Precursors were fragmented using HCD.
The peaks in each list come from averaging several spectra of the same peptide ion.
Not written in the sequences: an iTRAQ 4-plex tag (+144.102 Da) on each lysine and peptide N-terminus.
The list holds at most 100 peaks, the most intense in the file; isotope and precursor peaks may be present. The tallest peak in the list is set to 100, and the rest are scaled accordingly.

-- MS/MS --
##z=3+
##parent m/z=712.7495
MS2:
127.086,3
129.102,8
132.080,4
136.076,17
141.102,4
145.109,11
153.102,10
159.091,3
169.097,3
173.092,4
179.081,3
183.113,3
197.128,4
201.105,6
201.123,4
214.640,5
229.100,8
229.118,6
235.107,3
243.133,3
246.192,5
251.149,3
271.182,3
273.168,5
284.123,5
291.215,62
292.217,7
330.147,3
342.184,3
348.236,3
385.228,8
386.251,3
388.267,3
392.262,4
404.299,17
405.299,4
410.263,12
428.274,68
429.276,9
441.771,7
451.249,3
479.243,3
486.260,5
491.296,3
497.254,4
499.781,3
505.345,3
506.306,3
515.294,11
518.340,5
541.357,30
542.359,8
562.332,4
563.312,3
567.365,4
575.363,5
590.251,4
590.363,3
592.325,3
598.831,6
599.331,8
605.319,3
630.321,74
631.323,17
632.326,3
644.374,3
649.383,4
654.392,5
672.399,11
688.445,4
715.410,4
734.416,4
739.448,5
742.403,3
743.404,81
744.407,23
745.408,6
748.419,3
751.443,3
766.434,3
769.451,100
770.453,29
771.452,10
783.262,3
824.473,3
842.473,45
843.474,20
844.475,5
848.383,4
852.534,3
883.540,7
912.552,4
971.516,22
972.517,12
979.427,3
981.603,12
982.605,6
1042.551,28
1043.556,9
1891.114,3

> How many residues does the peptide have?
Residue count: 16.

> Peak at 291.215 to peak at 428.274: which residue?
The gap amounts to 137.059; the matching residue is histidine (H) at residue mass 137.059.

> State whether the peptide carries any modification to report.
No.

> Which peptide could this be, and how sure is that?
* QIEDLVEAIVLPMLHK (0.99)

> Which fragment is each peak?
y5: 769.451
b5: 743.404
b4: 630.321
y2: 428.274
y1: 291.215
b6: 842.473
y3: 541.357
y5 isotope: 770.453
b8: 1042.551
b5 isotope: 744.407
b7: 971.516
b6 isotope: 843.474
b4 isotope: 631.323
y2-H2O: 410.263
b7 isotope: 972.517
y7: 981.603
b3: 515.294
y4: 672.399
whole tag: 145.109
y5 2nd isotope: 771.452
y2 isotope: 429.276
b8 isotope: 1043.556
int PM: 229.100
y5 2+: 385.228
y3 isotope: 542.359
y1 isotope: 292.217
y6 2+: 441.771
int DL: 229.118
b5 2nd isotope: 745.408
int PM-CO: 201.105
y7 isotope: 982.605
b6 2nd isotope: 844.475
b1: 273.168
y2 2+: 214.640
y4-H2O: 654.392
int DL-CO: 201.123
a5: 715.410
int PMLH: 479.243
b2: 386.251
b4 2nd isotope: 632.326
int LH: 251.149
int LPM: 342.184
int IE: 243.133
y3 2+: 271.182

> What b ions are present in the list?
b1, b2, b3, b4, b5, b6, b7 and b8.